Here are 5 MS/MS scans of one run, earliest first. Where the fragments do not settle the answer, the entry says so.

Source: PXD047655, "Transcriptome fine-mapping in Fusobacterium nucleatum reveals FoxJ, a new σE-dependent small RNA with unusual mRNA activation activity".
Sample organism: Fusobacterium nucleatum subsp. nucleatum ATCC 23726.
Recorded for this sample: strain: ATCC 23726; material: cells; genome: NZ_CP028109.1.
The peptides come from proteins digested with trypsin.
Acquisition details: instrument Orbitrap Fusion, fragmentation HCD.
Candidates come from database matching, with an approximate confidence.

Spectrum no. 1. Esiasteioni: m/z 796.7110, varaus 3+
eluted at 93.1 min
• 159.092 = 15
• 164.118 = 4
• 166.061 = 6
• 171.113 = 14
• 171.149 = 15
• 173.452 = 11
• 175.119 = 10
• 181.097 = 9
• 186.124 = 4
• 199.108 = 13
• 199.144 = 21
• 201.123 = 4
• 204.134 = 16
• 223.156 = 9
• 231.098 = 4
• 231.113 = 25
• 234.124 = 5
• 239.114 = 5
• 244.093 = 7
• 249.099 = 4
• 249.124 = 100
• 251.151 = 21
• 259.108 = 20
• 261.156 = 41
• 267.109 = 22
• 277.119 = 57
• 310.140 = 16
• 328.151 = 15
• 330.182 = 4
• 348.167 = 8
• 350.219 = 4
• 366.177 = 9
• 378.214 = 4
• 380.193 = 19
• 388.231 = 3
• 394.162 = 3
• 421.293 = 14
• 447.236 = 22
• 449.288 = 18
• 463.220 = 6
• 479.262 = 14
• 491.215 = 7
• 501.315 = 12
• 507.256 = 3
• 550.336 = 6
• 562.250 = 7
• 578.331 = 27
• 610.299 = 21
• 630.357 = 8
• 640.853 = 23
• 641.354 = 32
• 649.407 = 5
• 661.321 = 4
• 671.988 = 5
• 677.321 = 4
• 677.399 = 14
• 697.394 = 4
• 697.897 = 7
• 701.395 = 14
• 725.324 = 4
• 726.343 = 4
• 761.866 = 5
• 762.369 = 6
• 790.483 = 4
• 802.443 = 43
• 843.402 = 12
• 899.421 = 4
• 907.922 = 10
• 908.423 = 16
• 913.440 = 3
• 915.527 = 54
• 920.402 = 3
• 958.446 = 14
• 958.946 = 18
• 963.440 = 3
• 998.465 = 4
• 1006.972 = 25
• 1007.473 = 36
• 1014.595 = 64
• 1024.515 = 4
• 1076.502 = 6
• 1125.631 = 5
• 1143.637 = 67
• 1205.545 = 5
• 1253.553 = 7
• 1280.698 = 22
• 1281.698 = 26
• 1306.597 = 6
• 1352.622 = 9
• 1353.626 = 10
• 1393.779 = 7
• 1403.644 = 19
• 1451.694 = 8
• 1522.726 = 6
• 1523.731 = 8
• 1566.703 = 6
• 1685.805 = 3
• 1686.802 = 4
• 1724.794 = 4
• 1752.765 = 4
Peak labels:
m/z 204.134: y2 +GK
m/z 261.156: y3 +G
m/z 447.236: y4 +W
m/z 610.299: y5 +Y
m/z 725.324: y6 +D
m/z 1253.553: y10
m/z 1352.622: y11 +V
m/z 1451.694: y12 +V
m/z 726.343: y12++
m/z 1522.726: y13 +A
m/z 761.866: y13++
m/z 1685.805: y14 +Y
m/z 843.402: y14++
m/z 907.922: y15++ +E
m/z 958.446: y16++ +T
m/z 1006.972: y17++ +P
m/z 277.119: b2 +EF
m/z 186.124: y2-H2O
m/z 998.465: y17-NH3++
m/z 259.108: b2-H2O
m/z 249.124: a2
m/z 310.140: internal PTE-H2O
m/z 328.151: internal PTE
m/z 394.162: internal TEY
m/z 463.220: internal EYAV
m/z 491.215: internal PTEY
m/z 562.250: internal PTEYA
m/z 661.321: internal PTEYAV
m/z 159.092: immonium W
m/z 762.369: y13++ 13C
m/z 908.423: y15++ 13C
m/z 958.946: y16++ 13C
m/z 1007.473: y17++ 13C
m/z 1353.626: y11 13C
m/z 1523.731: y13 13C
m/z 1686.802: y14 13C
Candidates, best first: {"EFVPTEYAVVERNEDYWGGK": 0.99}
Modified residues: none | Share of listed intensity explained: 40%

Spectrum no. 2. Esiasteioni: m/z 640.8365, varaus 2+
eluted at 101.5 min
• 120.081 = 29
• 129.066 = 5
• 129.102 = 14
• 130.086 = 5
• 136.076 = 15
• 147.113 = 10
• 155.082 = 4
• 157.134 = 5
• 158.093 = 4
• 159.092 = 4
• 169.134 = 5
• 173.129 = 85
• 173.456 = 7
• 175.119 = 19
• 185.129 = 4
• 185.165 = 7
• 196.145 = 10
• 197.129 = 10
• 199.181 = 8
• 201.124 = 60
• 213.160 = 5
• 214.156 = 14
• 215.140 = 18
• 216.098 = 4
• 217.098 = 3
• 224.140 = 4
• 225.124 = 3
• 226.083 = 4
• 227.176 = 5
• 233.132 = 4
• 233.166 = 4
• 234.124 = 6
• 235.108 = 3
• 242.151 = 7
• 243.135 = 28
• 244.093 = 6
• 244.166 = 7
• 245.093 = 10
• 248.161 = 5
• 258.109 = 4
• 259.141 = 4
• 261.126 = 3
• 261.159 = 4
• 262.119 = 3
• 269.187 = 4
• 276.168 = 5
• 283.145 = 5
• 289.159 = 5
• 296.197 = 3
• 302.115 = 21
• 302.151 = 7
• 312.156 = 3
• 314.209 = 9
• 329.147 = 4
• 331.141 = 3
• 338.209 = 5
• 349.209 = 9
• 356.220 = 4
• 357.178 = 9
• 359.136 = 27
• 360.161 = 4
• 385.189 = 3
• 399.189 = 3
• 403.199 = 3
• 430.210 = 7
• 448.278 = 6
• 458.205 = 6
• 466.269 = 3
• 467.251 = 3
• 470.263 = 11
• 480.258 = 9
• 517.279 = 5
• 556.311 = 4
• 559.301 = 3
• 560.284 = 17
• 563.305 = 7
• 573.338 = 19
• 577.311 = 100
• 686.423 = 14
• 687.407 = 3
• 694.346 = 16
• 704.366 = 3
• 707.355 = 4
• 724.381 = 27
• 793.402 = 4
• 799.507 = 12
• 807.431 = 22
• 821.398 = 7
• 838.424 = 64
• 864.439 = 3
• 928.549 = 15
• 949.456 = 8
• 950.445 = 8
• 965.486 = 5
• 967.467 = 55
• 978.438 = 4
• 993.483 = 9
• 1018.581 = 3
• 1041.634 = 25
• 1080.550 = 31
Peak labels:
m/z 175.119: y1 +R
m/z 276.168: y2 +T
m/z 480.258: y4 +GF
m/z 577.311: y5 +P
m/z 289.159: y5++
m/z 724.381: y6 +F
m/z 838.424: y7 +N
m/z 967.467: y8 +E
m/z 1080.550: y9 +L
m/z 201.124: b2 +SL
m/z 314.209: b3 +L
m/z 704.366: b6 +ENF
m/z 158.093: y1-NH3
m/z 259.141: y2-NH3
m/z 559.301: y5-H2O
m/z 560.284: y5-NH3
m/z 707.355: y6-NH3
m/z 821.398: y7-NH3
m/z 949.456: y8-H2O
m/z 950.445: y8-NH3
m/z 296.197: b3-H2O
m/z 173.129: a2
m/z 155.082: internal PG
m/z 199.181: internal LL-CO
m/z 215.140: internal LE-CO
m/z 216.098: internal EN-CO
m/z 225.124: internal LE-H2O
m/z 226.083: internal EN-H2O
m/z 227.176: internal LL
m/z 234.124: internal NF-CO
m/z 243.135: internal LE
m/z 244.093: internal EN
m/z 262.119: internal NF
m/z 302.151: internal FPG
m/z 338.209: internal LLE-H2O
m/z 356.220: internal LLE
m/z 357.178: internal LEN
m/z 403.199: internal PGFT
m/z 470.263: internal LLEN
m/z 120.081: immonium F
Candidates, best first: {"SLLENFPGFTR": 0.99}
Modified residues: none | Share of listed intensity explained: 60%

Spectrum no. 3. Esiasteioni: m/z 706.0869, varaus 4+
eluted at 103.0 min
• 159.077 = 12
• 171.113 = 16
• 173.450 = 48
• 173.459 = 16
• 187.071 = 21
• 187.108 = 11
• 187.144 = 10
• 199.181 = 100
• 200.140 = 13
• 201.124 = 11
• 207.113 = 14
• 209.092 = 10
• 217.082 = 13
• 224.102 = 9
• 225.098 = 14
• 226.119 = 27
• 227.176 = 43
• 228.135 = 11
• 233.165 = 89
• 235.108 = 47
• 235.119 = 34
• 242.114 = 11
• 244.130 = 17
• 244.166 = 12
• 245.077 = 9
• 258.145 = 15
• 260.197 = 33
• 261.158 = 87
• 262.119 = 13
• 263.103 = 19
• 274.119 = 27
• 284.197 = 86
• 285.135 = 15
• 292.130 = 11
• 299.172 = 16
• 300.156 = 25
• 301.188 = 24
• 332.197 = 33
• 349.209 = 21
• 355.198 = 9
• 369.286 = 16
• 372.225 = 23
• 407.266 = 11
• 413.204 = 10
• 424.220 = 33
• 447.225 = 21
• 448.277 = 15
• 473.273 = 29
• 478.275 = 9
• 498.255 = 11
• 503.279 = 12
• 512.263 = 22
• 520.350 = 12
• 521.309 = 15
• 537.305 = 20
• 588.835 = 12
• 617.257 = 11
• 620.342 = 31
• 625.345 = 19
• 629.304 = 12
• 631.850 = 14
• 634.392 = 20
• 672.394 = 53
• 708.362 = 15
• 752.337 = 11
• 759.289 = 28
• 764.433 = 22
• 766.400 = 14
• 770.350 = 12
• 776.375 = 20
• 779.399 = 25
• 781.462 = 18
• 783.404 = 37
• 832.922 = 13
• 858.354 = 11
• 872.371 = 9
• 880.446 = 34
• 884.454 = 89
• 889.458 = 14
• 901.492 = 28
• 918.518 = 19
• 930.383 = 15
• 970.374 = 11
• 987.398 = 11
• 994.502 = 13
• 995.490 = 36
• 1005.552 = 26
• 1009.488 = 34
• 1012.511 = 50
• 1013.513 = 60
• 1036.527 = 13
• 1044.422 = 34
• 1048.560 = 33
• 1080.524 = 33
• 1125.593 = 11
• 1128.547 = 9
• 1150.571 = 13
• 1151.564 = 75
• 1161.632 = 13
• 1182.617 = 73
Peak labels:
m/z 261.158: y2 +NK
m/z 424.220: y3 +Y
m/z 537.305: y4 +L
m/z 764.433: y6 +NI
m/z 901.492: y7 +H
m/z 1048.560: y8 +F
m/z 1161.632: y9 +I
m/z 631.850: y10++ +T
m/z 832.922: y14++
m/z 889.458: y15++ +L
m/z 187.071: b2 +AD
m/z 770.350: b7
m/z 930.383: b8 +C(cam)
m/z 1044.422: b9 +N
m/z 244.130: y2-NH3
m/z 884.454: y7-NH3
m/z 766.400: y13-H2O++
m/z 880.446: y15-H2O++
m/z 752.337: b7-H2O
m/z 159.077: a2
m/z 258.145: a3
m/z 478.275: internal HNIL
m/z 512.263: internal IFHN
m/z 759.289: internal PHSYC(cam)N
Candidates, best first: {"ADVPHSYC(cam)NLDEGTTIFHNILYNK": 0.99}
Modified residues: carbamidomethylation on C8 | Share of listed intensity explained: 25%
Probable co-eluting peptide: LFAAETAMEVTTK, charge 2, m/z 706.36; its peaks: b3 332.197, y3 349.209, y4 448.277, y6 708.362, y7 779.399, y9 1009.488, y10 1080.524, y11 1151.564

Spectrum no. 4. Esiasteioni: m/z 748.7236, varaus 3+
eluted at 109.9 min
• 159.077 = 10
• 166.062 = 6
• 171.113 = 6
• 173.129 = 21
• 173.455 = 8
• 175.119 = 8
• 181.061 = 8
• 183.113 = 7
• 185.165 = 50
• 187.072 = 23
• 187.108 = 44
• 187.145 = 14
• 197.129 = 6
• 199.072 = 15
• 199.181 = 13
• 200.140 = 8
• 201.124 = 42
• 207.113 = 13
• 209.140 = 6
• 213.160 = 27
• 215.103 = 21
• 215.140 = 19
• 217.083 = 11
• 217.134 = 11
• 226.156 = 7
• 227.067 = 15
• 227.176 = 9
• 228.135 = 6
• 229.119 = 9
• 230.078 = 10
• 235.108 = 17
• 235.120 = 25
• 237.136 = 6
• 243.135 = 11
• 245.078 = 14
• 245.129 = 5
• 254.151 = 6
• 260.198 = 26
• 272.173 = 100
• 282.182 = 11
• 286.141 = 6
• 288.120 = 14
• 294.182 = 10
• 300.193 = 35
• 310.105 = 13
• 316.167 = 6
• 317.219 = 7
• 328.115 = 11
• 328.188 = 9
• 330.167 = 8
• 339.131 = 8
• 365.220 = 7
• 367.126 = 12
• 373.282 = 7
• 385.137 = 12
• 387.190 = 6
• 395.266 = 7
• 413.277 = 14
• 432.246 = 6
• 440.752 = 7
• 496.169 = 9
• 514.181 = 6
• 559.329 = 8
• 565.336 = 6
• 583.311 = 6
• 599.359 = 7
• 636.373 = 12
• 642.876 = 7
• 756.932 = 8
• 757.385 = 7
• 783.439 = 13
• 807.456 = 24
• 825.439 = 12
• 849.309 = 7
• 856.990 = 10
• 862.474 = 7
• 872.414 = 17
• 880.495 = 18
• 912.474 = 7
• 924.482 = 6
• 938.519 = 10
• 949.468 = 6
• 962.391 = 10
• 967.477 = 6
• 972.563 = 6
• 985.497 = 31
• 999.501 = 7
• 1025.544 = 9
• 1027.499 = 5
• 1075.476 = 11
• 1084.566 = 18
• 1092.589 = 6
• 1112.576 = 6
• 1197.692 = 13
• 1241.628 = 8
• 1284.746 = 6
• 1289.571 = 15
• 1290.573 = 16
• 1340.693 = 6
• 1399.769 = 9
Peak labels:
m/z 260.198: y2 +LK
m/z 373.282: y3 +I
m/z 187.145: y3++
m/z 972.563: y8
m/z 599.359: y10++ +PK
m/z 1284.746: y11 +S
m/z 642.876: y11++
m/z 1399.769: y12 +D
m/z 756.932: y13++ +L
m/z 807.456: y14++ +T
m/z 856.990: y15++ +V
m/z 245.078: b2 +ED
m/z 227.067: b2-H2O
m/z 328.115: b3-H2O
m/z 385.137: b4-H2O
m/z 514.181: b5-H2O
m/z 217.083: a2
Candidates, best first: {"EDTGEVTLDSPKEDLLEILK": 0.99}
Modified residues: none | Share of listed intensity explained: 15%
Probable co-eluting peptide: SLVLVLDEIQDPR, charge 2, m/z 748.92; its peaks: y1 175.119, b2 201.124, y2 272.173, b3 300.193, b4 413.277, y6 757.385, y7 872.414, y8 985.497, y9 1084.566

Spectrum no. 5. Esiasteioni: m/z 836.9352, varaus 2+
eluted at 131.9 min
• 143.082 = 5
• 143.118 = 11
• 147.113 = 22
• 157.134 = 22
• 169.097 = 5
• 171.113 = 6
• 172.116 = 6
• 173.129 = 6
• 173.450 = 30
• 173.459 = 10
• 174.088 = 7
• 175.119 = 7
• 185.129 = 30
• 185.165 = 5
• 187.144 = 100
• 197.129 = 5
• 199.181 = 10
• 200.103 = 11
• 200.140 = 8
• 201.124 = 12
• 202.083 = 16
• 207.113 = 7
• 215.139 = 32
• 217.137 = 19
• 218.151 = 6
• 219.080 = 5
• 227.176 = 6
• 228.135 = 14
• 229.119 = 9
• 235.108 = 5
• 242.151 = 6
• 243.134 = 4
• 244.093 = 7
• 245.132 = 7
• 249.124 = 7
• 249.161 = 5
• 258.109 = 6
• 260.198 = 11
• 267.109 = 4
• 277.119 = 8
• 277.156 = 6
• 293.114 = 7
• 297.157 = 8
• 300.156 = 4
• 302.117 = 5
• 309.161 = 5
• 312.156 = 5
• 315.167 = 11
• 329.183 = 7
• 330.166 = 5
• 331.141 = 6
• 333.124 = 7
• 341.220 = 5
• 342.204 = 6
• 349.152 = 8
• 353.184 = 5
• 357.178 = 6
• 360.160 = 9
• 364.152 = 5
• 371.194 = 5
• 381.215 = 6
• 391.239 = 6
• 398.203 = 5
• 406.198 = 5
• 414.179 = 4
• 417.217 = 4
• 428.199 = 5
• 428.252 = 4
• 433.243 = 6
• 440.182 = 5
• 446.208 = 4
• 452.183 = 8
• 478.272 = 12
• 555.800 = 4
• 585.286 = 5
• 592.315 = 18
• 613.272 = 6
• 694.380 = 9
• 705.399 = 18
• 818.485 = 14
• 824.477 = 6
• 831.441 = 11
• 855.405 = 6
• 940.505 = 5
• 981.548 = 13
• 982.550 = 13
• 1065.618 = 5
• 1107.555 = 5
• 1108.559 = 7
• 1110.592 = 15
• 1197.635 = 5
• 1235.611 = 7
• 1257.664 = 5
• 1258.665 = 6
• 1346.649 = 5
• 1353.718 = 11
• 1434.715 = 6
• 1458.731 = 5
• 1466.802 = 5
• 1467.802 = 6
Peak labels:
m/z 147.113: y1 +K
m/z 260.198: y2 +I
m/z 391.239: y3 +M
m/z 478.272: y4 +S
m/z 592.315: y5 +N
m/z 705.399: y6 +L
m/z 818.485: y7 +L
m/z 981.548: y8 +Y
m/z 1110.592: y9 +E
m/z 555.800: y9++
m/z 1257.664: y10 +F
m/z 1458.731: y12 +NS
m/z 215.139: b2 +TL
m/z 329.183: b3 +N
m/z 197.129: b2-H2O
m/z 312.156: b3-NH3
m/z 398.203: b4-H2O
m/z 187.144: a2
m/z 297.157: internal LNS-H2O
m/z 315.167: internal LNS
m/z 331.141: internal NSF-H2O
m/z 333.124: internal NSM
m/z 341.220: internal LLN
m/z 349.152: internal NSF
m/z 364.152: internal SFE
m/z 406.198: internal EYL
m/z 428.252: internal LLNS
m/z 440.182: internal FEY
m/z 446.208: internal LNSM
m/z 982.550: y8 13C
m/z 1258.665: y10 13C
Candidates, best first: {"TLNSFEYLLNSMIK": 0.50, "TLNSFEYILNSMIK": 0.50}
I/L variants: identical fragment masses.